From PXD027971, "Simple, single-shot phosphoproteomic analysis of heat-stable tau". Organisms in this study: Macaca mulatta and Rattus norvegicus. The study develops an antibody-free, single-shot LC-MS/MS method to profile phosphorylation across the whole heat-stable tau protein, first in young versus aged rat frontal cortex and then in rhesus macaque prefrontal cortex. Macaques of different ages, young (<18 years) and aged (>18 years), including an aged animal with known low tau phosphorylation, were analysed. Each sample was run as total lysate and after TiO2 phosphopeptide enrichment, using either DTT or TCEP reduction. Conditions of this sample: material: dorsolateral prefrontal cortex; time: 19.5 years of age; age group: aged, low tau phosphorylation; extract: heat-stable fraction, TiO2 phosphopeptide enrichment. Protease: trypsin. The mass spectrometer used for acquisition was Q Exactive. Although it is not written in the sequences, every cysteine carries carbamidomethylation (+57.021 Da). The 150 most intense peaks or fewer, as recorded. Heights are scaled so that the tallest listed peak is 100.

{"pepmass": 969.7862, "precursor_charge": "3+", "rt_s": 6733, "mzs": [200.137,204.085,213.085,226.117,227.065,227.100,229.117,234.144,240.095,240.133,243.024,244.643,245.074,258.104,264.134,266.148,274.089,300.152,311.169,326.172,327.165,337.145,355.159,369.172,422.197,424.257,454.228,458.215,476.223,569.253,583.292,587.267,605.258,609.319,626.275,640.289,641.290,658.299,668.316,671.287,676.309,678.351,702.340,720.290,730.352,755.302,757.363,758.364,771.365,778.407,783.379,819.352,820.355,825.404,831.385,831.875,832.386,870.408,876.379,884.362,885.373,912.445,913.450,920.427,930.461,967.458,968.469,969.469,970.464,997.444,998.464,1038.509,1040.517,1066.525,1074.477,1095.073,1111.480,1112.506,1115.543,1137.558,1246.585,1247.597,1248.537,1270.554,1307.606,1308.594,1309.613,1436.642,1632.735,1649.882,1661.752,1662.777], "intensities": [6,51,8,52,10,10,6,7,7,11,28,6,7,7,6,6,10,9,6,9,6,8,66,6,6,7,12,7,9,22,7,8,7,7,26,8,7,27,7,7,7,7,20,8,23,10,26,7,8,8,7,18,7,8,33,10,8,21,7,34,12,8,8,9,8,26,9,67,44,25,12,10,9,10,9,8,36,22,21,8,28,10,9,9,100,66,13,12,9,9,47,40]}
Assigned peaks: 234.144 y2, 454.228 y4, 569.253 y5, 626.275 y6, 755.302 y7, 884.362 y8, 997.444 y9, 1111.480 y10, 1307.606 y12, 1436.642 y13, 1661.752 y15, 831.385 y15++, 730.352 b6, 930.461 b8, 1115.543 b10, 1246.585 b11, 213.085 b2-H2O, 912.445 b8-H2O, 1040.517 b9-H2O, 311.169 internal-PVN, 337.145 internal-PQE-H2O, 355.159 internal-PQE, 885.373 y8 M+1, 913.450 b8-H2O M+1, 1247.597 b11 M+1
Peptide: TEKEEITVQGMPQEPVNIEEGDGYSK (99%)
Mods: none | Precursor error: -4.3 ppm | Share of listed intensity explained: 38% | Backbone bonds with an ion: 14 of 25 | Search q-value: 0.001 | Measured neutral mass: 2906.337 Da | Peptide ends: one end was not made by the enzyme | Residues whose order the peaks leave open: T1-I6, T7-V8, Q9-G10, P12-Q13, P15-V16, G23-Y24, S25-K26